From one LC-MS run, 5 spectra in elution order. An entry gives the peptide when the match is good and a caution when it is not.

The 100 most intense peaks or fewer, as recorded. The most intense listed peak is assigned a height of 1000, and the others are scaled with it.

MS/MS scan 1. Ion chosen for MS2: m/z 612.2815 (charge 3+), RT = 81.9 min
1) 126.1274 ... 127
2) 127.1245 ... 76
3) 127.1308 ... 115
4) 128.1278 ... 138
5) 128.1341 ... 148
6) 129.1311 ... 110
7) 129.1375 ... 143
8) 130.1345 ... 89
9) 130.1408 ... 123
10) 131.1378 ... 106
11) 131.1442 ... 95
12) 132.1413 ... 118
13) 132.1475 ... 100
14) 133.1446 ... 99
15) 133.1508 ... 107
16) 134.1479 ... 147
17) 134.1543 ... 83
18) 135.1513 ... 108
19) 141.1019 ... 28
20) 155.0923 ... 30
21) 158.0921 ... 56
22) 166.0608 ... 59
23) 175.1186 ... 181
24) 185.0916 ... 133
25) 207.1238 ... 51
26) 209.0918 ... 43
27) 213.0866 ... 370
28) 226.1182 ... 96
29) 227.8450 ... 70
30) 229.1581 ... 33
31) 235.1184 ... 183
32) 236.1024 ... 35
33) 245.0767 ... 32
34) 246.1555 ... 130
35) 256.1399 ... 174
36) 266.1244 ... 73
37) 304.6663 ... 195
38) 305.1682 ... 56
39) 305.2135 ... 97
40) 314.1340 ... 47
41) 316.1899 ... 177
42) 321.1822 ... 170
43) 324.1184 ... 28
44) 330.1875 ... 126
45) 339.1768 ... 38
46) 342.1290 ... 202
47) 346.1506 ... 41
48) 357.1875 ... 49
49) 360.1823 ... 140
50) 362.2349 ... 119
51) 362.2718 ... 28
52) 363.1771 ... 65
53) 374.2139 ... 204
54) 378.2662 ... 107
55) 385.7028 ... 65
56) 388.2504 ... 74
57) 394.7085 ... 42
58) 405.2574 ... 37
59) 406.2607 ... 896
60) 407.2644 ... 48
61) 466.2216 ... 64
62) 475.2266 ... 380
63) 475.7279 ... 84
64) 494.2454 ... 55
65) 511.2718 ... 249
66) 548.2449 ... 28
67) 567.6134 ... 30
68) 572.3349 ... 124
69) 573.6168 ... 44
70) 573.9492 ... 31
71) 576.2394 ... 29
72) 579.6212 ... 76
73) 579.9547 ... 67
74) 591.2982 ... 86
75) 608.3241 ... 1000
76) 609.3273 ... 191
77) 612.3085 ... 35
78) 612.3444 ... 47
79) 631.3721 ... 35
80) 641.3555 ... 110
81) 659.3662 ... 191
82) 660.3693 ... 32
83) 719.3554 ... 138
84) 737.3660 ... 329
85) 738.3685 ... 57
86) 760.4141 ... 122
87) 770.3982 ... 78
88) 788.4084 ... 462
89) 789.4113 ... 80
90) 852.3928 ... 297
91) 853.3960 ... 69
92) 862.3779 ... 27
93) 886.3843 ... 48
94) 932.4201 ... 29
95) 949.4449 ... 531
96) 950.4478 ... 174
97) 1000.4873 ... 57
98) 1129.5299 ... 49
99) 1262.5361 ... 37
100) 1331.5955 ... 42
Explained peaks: 126.1274 reporter ion | 127.1245 reporter ion | 127.1308 reporter ion | 128.1278 reporter ion | 128.1341 reporter ion | 129.1311 reporter ion | 129.1375 reporter ion | 130.1345 reporter ion | 130.1408 reporter ion | 131.1378 reporter ion | 131.1442 reporter ion | 132.1413 reporter ion | 132.1475 reporter ion | 133.1446 reporter ion | 133.1508 reporter ion | 134.1479 reporter ion | 134.1543 reporter ion | 135.1513 reporter ion | 158.0921 y1-NH3 | 175.1186 y1 | 185.0916 int. PS | 207.1238 int. PH-CO | 213.0866 int. PD | 235.1184 int. PH | 245.0767 int. DE | 246.1555 y2 | 256.1399 y4++ | 266.1244 int. HQ | 304.6663 y5++ | 305.1682 y5++ isotope | 305.2135 cleaved tag | 324.1184 int. EPD-H2O | 342.1290 int. EPD | 357.1875 y3-NH3 | 360.1823 y6-H2O++ | 363.1771 int. PHQ | 374.2139 y3 | 378.2662 a1 | 406.2607 b1 | 407.2644 b1 isotope | 466.2216 y8-H2O++ | 475.2266 y8++ | 475.7279 y8++ isotope | 494.2454 y4-NH3 | 511.2718 y4 | 572.3349 b3-H2O | 576.2394 int. PDEPH | 579.6212 prec-H3PO4+++ | 579.9547 prec-H3PO4+++ isotope | 591.2982 y5-NH3 | 608.3241 y5 | 609.3273 y5 isotope | 659.3662 b4-H3PO4 | 660.3693 b4-H3PO4 isotope | 719.3554 y6-H2O | 737.3660 y6 | 738.3685 y6 isotope | 788.4084 b5-H3PO4 | 789.4113 b5-H3PO4 isotope | 852.3928 y7 | 853.3960 y7 isotope | 886.3843 b5 | 932.4201 y8-NH3 | 949.4449 y8 | 950.4478 y8 isotope | 1000.4873 b7-H3PO4 | 1129.5299 b8-H3PO4 | 1331.5955 y12-H3PO4
Top candidate: (tmtpro)-TPSS(ph)EPDEPHQAR
Probability: 90%
Competing matches: (tmtpro)-TPS(ph)SEPDEPHQAR, 10%
Positional isomers that this scan does not fully resolve.
Formula: C67[13C]7H117N20[15N]2O30P
Bonds covered: 9 of 12
Species: Homo sapiens
Observed mass: 1833.823 Da

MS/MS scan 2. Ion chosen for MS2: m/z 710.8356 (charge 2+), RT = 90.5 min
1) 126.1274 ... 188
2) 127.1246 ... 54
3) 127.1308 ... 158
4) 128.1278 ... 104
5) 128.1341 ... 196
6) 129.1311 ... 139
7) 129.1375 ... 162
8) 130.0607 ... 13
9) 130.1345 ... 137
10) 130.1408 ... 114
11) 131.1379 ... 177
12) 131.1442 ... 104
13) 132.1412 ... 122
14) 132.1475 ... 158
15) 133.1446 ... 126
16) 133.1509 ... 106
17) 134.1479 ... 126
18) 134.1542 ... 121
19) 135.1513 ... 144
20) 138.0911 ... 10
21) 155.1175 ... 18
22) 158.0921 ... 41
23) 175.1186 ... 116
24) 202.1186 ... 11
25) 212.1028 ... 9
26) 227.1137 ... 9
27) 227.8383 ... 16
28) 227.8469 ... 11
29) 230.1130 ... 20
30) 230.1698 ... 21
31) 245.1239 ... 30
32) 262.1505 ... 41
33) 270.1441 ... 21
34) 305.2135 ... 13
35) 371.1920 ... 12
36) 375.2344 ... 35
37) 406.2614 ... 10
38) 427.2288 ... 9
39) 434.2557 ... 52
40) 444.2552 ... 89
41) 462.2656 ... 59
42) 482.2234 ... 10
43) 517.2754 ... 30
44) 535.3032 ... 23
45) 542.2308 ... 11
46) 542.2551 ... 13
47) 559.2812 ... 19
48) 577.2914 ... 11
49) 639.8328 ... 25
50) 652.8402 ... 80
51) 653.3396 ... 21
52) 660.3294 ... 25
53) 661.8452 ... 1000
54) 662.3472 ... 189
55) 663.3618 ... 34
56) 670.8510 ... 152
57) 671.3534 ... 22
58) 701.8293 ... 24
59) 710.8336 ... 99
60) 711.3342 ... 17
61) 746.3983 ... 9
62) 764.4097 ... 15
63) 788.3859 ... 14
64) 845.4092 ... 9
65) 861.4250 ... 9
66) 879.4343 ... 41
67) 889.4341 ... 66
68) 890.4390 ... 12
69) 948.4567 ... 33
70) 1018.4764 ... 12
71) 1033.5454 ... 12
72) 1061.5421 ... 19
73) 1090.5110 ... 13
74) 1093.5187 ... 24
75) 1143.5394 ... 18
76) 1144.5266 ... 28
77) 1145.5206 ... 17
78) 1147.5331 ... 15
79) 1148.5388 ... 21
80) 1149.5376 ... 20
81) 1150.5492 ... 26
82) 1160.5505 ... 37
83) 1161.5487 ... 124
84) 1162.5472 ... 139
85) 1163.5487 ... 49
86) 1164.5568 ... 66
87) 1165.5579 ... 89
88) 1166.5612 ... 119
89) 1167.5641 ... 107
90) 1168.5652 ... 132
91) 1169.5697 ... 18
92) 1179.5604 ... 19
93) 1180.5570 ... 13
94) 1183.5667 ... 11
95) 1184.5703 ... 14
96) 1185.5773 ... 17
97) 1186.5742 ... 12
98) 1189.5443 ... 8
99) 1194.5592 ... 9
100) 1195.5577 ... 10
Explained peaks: 126.1274 reporter ion | 127.1246 reporter ion | 127.1308 reporter ion | 128.1278 reporter ion | 128.1341 reporter ion | 129.1311 reporter ion | 129.1375 reporter ion | 130.1345 reporter ion | 130.1408 reporter ion | 131.1379 reporter ion | 131.1442 reporter ion | 132.1412 reporter ion | 132.1475 reporter ion | 133.1446 reporter ion | 133.1509 reporter ion | 134.1479 reporter ion | 134.1542 reporter ion | 135.1513 reporter ion | 158.0921 y1-NH3 | 175.1186 y1 | 202.1186 int. TQ-CO | 212.1028 int. TQ-H2O | 230.1130 int. TQ | 245.1239 y2-NH3 | 262.1505 y2 | 305.2135 cleaved tag | 375.2344 y3 | 406.2614 a1 | 434.2557 b1 | 444.2552 y4-H3PO4 | 535.3032 b2 | 542.2308 y4 | 559.2812 y5-H3PO4 | 660.3294 y6-H3PO4 | 661.8452 prec-H3PO4++ | 662.3472 prec-H3PO4++ isotope | 663.3618 b3 | 701.8293 prec-H2O++ | 710.8336 prec++ | 711.3342 prec++ isotope | 746.3983 b4-H2O | 764.4097 b4 | 788.3859 y7-H3PO4 | 861.4250 b5-H2O | 879.4343 b5 | 889.4341 y8-H3PO4 | 890.4390 y8-H3PO4 isotope | 948.4567 b6-H3PO4 | 1061.5421 b7-H3PO4
Top candidate: (tmtpro)-ETQTDS(ph)ISR
Probability: 99%
Formula: C48[13C]7H95N14[15N]2O25P
Bonds covered: 8 of 8
Species: Homo sapiens
Observed mass: 1419.657 Da

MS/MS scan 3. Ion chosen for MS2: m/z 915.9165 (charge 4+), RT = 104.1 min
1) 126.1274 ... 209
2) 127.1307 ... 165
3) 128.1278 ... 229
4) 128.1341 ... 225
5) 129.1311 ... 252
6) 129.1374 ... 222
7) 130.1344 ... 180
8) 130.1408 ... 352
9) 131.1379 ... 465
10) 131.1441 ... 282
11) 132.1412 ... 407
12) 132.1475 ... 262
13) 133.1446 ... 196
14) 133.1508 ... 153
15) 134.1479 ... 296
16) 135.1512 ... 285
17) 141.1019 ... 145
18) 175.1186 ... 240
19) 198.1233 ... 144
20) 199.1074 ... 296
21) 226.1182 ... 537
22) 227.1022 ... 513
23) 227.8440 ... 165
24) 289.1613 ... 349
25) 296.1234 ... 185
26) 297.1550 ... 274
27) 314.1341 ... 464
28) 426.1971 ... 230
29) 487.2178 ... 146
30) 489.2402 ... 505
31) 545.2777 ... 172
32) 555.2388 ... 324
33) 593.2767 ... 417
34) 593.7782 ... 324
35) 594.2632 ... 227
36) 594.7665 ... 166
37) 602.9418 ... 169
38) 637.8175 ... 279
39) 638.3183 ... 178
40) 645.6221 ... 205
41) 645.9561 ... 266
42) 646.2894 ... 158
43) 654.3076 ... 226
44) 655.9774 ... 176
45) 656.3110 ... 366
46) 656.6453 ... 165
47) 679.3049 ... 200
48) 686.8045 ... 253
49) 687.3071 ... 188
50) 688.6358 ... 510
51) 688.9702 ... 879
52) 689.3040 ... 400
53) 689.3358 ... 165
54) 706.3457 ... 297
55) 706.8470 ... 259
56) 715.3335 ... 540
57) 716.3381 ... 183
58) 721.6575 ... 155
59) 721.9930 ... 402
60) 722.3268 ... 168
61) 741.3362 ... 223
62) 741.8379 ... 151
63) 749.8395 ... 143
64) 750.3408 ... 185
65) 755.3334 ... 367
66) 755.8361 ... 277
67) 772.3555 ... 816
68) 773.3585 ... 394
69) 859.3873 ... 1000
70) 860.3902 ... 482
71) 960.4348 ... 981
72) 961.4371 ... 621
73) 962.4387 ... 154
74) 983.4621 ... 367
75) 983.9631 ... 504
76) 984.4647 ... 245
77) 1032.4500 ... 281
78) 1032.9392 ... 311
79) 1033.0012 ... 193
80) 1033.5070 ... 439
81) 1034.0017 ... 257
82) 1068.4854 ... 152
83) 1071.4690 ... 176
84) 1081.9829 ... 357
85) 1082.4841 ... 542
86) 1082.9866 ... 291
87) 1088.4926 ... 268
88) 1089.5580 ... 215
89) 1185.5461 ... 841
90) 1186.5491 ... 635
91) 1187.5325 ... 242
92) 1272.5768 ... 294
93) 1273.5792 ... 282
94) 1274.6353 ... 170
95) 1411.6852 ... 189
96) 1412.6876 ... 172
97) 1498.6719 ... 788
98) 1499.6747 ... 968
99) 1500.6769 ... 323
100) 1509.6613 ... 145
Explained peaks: 126.1274 reporter ion | 127.1307 reporter ion | 128.1278 reporter ion | 128.1341 reporter ion | 129.1311 reporter ion | 129.1374 reporter ion | 130.1344 reporter ion | 130.1408 reporter ion | 131.1379 reporter ion | 131.1441 reporter ion | 132.1412 reporter ion | 132.1475 reporter ion | 133.1446 reporter ion | 133.1508 reporter ion | 134.1479 reporter ion | 135.1512 reporter ion | 175.1186 y1 | 198.1233 int. PQ-CO | 199.1074 int. PE-CO | 226.1182 int. PQ | 227.1022 int. PE | 289.1613 y2 | 296.1234 int. PES-H2O | 297.1550 int. PAQ | 314.1341 int. PES | 426.1971 int. PAQE | 487.2178 b5++ | 489.2402 y4 | 545.2777 b7-H3PO4++ | 555.2388 int. PAQEE | 593.2767 y11++ | 593.7782 y11++ isotope | 594.2632 b7++ | 594.7665 b7++ isotope | 637.8175 b9-H3PO4++ | 638.3183 b9-H3PO4++ isotope | 645.6221 b14+++ | 645.9561 b14+++ isotope | 646.2894 b14+++ 2nd isotope | 654.3076 int. PAQEEV | 686.8045 b9++ | 687.3071 b9++ isotope | 688.6358 b15+++ | 688.9702 b15+++ isotope | 689.3040 b15+++ 2nd isotope | 706.3457 b10-H3PO4++ | 706.8470 b10-H3PO4++ isotope | 721.6575 b16+++ | 749.8395 y14++ | 750.3408 y14++ isotope | 755.3334 b10++ | 755.8361 b10++ isotope | 772.3555 y7 | 773.3585 y7 isotope | 859.3873 y8 | 860.3902 y8 isotope | 960.4348 y9 | 961.4371 y9 isotope | 962.4387 y9 2nd isotope | 983.4621 b15-H3PO4++ | 983.9631 b15-H3PO4++ isotope | 984.4647 b15-H3PO4++ 2nd isotope | 1032.4500 b15++ | 1033.0012 b16-H3PO4++ | 1033.5070 b16-H3PO4++ isotope | 1034.0017 b16-H3PO4++ 2nd isotope | 1071.4690 y10-NH3 | 1081.9829 b16++ | 1082.4841 b16++ isotope | 1082.9866 b16++ 2nd isotope | 1088.4926 y10 | 1185.5461 y11 | 1186.5491 y11 isotope | 1187.5325 b7 | 1272.5768 y12 | 1273.5792 y12 isotope | 1274.6353 b9-H3PO4 | 1411.6852 b10-H3PO4 | 1412.6876 b10-H3PO4 isotope | 1498.6719 y14 | 1499.6747 y14 isotope | 1500.6769 y14 2nd isotope | 1509.6613 b10
Top candidate: (tmtpro)-RSS(ph)EEVDGQHPAQEEVPESPQTSGPEAENR
Probability: 60%
Competing matches: (tmtpro)-RS(ph)SEEVDGQHPAQEEVPESPQTSGPEAENR, 35%
Positional isomers that this scan does not fully resolve.
Species: Homo sapiens
Observed mass: 3659.637 Da

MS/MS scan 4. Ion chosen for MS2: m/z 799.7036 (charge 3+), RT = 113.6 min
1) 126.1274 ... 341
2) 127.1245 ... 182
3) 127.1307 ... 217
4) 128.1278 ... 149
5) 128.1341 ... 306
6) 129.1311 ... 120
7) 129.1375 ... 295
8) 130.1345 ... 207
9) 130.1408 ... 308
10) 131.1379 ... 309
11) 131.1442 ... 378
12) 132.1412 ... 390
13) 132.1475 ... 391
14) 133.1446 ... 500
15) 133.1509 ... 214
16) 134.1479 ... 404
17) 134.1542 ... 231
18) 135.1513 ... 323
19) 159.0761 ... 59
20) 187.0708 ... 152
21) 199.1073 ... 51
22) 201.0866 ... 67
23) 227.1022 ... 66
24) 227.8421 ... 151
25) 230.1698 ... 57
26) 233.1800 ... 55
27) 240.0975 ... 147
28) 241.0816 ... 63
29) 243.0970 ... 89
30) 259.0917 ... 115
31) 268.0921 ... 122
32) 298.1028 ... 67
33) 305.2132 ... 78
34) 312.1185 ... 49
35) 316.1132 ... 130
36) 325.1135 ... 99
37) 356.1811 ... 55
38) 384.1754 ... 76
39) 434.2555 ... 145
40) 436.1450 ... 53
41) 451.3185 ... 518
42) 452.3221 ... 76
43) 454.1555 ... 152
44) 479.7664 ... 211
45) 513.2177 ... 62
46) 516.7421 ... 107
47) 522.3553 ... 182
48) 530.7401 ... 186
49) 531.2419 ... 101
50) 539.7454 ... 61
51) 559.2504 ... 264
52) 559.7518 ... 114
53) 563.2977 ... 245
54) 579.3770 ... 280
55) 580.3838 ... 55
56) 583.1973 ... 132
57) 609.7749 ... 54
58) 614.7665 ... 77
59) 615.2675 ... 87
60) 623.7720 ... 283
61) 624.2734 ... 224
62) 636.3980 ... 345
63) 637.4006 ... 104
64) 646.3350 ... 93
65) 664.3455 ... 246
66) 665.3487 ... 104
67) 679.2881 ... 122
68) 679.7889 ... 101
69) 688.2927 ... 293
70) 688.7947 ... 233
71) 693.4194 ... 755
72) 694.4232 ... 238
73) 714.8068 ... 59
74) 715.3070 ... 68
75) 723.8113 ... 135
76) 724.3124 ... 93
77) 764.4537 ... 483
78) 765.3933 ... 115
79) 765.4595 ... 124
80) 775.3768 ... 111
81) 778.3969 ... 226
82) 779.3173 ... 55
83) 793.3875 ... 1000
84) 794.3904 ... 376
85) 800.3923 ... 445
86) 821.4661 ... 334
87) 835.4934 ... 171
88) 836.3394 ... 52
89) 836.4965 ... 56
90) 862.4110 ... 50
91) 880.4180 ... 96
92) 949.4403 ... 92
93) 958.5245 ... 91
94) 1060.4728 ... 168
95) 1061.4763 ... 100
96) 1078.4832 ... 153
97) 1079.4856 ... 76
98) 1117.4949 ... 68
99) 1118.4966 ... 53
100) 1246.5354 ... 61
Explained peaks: 126.1274 reporter ion | 127.1245 reporter ion | 127.1307 reporter ion | 128.1278 reporter ion | 128.1341 reporter ion | 129.1311 reporter ion | 129.1375 reporter ion | 130.1345 reporter ion | 130.1408 reporter ion | 131.1379 reporter ion | 131.1442 reporter ion | 132.1412 reporter ion | 132.1475 reporter ion | 133.1446 reporter ion | 133.1509 reporter ion | 134.1479 reporter ion | 134.1542 reporter ion | 135.1513 reporter ion | 159.0761 int. EG-CO | 187.0708 int. EG | 201.0866 int. EA | 241.0816 int. EE-H2O | 259.0917 int. EE | 298.1028 int. EGE-H2O | 305.2132 cleaved tag | 316.1132 int. EGE | 434.2555 b1 | 451.3185 y1 | 452.3221 y1 isotope | 522.3553 y2 | 563.2977 b2 | 579.3770 y3 | 580.3838 y3 isotope | 636.3980 y4 | 637.4006 y4 isotope | 646.3350 b3-H2O | 664.3455 b3 | 665.3487 b3 isotope | 693.4194 y5 | 694.4232 y5 isotope | 764.4537 y6 | 765.3933 a4 | 765.4595 y6 isotope | 775.3768 b4-H2O | 793.3875 b4 | 794.3904 b4 isotope | 835.4934 y7 | 836.4965 y7 isotope | 862.4110 b5-H2O | 880.4180 b5 | 949.4403 b6-H3PO4 | 1078.4832 b7-H3PO4 | 1079.4856 b7-H3PO4 isotope
Top candidate: (tmtpro)-EETESS(ph)EGEEAAAGGGAK(tmtpro)
Probability: 95%
Formula: C82[13C]14H156N21[15N]4O43P
Bonds covered: 12 of 17
Species: Homo sapiens
Observed mass: 2396.089 Da

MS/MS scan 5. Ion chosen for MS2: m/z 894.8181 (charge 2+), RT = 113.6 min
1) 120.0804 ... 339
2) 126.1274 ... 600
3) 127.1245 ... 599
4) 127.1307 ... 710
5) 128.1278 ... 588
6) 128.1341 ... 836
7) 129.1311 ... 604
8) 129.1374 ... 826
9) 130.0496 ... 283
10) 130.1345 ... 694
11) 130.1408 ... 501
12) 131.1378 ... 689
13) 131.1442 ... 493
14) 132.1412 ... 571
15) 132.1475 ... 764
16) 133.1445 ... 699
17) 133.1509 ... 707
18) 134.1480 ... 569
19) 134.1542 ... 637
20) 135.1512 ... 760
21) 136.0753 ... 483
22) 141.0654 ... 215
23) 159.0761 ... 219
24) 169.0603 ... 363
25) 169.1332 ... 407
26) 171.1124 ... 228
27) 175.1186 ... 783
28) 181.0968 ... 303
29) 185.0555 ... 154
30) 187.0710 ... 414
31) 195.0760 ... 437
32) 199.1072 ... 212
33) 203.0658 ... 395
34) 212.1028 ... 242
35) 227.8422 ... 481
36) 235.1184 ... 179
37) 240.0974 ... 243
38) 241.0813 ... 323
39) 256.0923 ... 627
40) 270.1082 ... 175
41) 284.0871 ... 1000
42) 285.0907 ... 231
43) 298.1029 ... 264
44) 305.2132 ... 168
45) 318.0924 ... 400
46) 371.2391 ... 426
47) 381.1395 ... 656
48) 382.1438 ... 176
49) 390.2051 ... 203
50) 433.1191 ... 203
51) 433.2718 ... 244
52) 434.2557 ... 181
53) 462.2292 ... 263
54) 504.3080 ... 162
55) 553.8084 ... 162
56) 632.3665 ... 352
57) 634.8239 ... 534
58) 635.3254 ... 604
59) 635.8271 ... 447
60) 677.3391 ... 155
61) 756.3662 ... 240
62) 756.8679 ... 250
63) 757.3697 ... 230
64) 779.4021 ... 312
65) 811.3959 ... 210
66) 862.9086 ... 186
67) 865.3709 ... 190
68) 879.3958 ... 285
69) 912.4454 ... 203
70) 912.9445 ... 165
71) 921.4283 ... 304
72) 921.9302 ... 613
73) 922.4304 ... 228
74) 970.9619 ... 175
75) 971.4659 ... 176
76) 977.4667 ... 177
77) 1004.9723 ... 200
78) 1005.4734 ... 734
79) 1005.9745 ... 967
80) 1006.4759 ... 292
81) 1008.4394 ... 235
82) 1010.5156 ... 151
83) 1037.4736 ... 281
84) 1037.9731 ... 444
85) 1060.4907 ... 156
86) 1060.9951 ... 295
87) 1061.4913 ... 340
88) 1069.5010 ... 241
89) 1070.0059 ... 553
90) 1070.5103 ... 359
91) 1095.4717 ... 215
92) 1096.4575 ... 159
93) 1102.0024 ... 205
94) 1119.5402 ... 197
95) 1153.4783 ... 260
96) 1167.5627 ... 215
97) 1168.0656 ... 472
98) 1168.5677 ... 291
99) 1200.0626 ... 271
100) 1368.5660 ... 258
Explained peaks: 126.1274 reporter ion | 127.1245 reporter ion | 127.1307 reporter ion | 128.1278 reporter ion | 128.1341 reporter ion | 129.1311 reporter ion | 129.1374 reporter ion | 130.1345 reporter ion | 130.1408 reporter ion | 131.1378 reporter ion | 131.1442 reporter ion | 132.1412 reporter ion | 132.1475 reporter ion | 133.1445 reporter ion | 133.1509 reporter ion | 134.1480 reporter ion | 134.1542 reporter ion | 135.1512 reporter ion | 136.0753 imm. Y | 203.0658 y2-H3PO4 | 305.2132 cleaved tag | 318.0924 y3-H3PO4 | 433.1191 y4-H3PO4 | 434.2557 b1 | 677.3391 b3 | 879.3958 b5 | 1008.4394 b6 | 1095.4717 b7
Top candidate: (tmtpro)-EQDSDESYDDS(ph)D
Probability: 90%
Formula: C61[13C]7H99N14[15N]2O38P
Bonds covered: 5 of 11
Species: Homo sapiens
Observed mass: 1787.622 Da

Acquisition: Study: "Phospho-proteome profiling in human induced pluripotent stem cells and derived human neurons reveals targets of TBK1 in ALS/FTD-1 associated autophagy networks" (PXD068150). Biological source: Homo sapiens. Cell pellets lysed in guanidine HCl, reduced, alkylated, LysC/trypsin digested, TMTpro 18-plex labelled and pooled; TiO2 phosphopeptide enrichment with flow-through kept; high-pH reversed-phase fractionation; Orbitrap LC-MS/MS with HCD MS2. The sample: method: TMTpro 18-plex, Orbitrap HCD MS2. For digestion, trypsin was used. Fragmented using HCD.